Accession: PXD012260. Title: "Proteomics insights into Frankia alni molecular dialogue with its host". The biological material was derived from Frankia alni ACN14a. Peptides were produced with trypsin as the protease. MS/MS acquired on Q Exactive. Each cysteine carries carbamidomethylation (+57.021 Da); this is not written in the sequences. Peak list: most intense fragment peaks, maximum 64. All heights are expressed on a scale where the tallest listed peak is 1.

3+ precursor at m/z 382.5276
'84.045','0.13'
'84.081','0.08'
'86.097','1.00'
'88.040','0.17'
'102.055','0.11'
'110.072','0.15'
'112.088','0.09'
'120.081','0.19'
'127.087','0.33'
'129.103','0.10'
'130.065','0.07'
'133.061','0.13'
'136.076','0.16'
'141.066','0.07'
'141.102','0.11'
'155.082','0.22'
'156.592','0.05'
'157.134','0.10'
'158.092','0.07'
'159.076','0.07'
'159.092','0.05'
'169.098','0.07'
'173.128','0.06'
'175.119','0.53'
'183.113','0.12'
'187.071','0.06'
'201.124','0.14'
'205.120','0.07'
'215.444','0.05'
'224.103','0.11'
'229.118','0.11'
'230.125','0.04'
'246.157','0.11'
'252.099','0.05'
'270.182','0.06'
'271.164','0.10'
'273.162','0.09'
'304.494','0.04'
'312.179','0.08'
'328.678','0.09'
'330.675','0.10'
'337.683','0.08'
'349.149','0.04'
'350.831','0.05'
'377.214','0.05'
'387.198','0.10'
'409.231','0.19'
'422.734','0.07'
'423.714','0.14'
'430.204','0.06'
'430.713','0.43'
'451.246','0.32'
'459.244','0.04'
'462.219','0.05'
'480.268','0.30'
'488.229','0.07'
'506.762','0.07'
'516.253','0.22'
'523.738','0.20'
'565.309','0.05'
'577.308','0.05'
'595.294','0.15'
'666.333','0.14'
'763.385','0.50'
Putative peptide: LDGPPADAPHR
Conf.: very strong, 99%
Calculated mass: 1144.5625 Da | Matched intensity: 42% | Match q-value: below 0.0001 | Taxon: Frankia alni | Measured neutral mass: 1144.561 Da
Peak annotations: 175.119 = y1, 312.179 = y2, 156.592 = y2++, 409.231 = y3, 205.120 = y3++, 480.268 = y4, 595.294 = y5, 666.333 = y6, 763.385 = y7, 229.118 = b2, 158.092 = y1-NH3, 201.124 = a2, 86.097 = imm L/I, 88.040 = imm D, 110.072 = imm H, 112.088 = imm R-NH3